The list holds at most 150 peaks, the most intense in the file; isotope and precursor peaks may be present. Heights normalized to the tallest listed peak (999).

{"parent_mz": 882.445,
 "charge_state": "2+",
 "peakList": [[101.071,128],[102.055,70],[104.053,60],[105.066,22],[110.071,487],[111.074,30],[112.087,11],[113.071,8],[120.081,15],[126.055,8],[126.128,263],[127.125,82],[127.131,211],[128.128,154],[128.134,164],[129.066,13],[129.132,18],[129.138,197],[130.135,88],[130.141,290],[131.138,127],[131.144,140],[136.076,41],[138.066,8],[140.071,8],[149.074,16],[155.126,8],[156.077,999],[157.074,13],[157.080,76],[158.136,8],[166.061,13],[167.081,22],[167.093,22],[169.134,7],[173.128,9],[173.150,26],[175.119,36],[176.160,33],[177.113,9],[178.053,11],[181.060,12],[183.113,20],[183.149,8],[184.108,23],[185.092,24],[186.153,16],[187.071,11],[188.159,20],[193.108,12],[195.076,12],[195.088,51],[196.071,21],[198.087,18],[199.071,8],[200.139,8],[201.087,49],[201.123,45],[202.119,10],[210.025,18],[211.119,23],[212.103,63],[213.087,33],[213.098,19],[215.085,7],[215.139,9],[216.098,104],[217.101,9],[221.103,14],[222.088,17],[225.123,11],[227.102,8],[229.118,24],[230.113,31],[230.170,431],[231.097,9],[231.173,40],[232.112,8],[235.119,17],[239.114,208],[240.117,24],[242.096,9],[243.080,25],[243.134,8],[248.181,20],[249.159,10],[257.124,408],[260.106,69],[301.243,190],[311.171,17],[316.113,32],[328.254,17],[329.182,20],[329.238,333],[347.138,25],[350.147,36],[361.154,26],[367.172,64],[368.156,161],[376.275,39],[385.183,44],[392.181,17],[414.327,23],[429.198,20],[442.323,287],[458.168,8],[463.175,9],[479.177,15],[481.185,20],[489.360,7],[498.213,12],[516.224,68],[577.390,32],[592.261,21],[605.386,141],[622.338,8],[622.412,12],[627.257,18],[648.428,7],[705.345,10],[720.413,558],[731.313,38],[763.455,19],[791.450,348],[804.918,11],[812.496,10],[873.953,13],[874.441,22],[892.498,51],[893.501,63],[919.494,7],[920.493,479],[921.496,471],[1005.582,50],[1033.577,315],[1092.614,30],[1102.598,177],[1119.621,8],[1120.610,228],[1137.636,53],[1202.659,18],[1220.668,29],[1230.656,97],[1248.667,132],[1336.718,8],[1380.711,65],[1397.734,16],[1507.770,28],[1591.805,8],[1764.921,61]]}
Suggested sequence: (+229.16)-VLYDAELSQMQTH 99%
Modified residues: a TMT 6/10/11-plex tag on the N-terminus
Formula: C74[13C]4H123N18[15N]O25S
Calculated mass: 1762.8763 Da
Cleavages seen: 12 of 12
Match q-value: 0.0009
Protein: Keratin, type II cytoskeletal 4 (KRT4, P19013)
Location: 274-286
Measured neutral mass: 1762.875 Da
Termini: one end was not made by the enzyme
Annotation:
m/z 101.071: immonium Q
m/z 102.055: immonium E
m/z 104.053: immonium M
m/z 110.071: immonium H
m/z 111.074: immonium H isotope
m/z 126.128: tag reporter
m/z 127.125: tag reporter
m/z 127.131: tag reporter
m/z 128.128: tag reporter
m/z 128.134: tag reporter
m/z 129.132: tag reporter
m/z 129.138: tag reporter
m/z 130.135: tag reporter
m/z 130.141: tag reporter
m/z 131.138: tag reporter
m/z 131.144: tag reporter
m/z 136.076: immonium Y
m/z 138.066: y1-H2O
m/z 156.077: y1
m/z 157.080: y1 isotope
m/z 173.128: LS-CO internal
m/z 183.113: LS-H2O internal
m/z 187.071: DA internal
m/z 198.087: SQ-H2O internal
m/z 201.087: AE internal
m/z 201.123: LS internal
m/z 202.119: QT-CO internal
m/z 212.103: QT-H2O internal
m/z 215.139: EL-CO internal
m/z 216.098: SQ internal
m/z 217.101: SQ internal isotope
m/z 225.123: EL-H2O internal
m/z 230.113: QT internal
m/z 230.170: tag ion
m/z 231.173: tag ion isotope
m/z 232.112: QM-CO internal
m/z 239.114: y2-H2O
m/z 240.117: y2-H2O isotope
m/z 243.134: EL internal
m/z 257.124: y2
m/z 260.106: QM internal
m/z 301.243: a1
m/z 311.171: LSQ-H2O internal
m/z 316.113: DAE internal
m/z 329.182: LSQ internal
m/z 329.238: b1
m/z 347.138: SQM internal
m/z 361.154: MQT internal
m/z 367.172: y3-H2O
m/z 368.156: y3-NH3
m/z 385.183: y3
m/z 392.181: LYD internal
m/z 414.327: a2
m/z 429.198: DAEL internal
m/z 442.323: b2
m/z 479.177: YDAE internal
m/z 498.213: y4-H2O
m/z 516.224: y4
m/z 577.390: a3
m/z 605.386: b3
m/z 627.257: y5-NH3
m/z 720.413: b4
m/z 731.313: y6
m/z 763.455: a5
m/z 791.450: b5
m/z 892.498: a6
m/z 920.493: b6
m/z 921.496: b6 isotope
m/z 1005.582: a7
m/z 1033.577: b7
m/z 1092.614: a8
m/z 1102.598: b8-H2O
m/z 1120.610: b8
m/z 1220.668: a9
m/z 1230.656: b9-H2O
m/z 1248.667: b9
m/z 1507.770: b11

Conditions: Source organism: Homo sapiens. Conditions of this sample: material: esophageal biopsy; multiplexed: Barrett's esophagus, paired adjacent normal and non-Barrett's control biopsies. Digestion protease: trypsin. MS instrument: Q Exactive HF-X. Processing: isotope clusters collapsed and converted to charge 1; other peaks left as measured.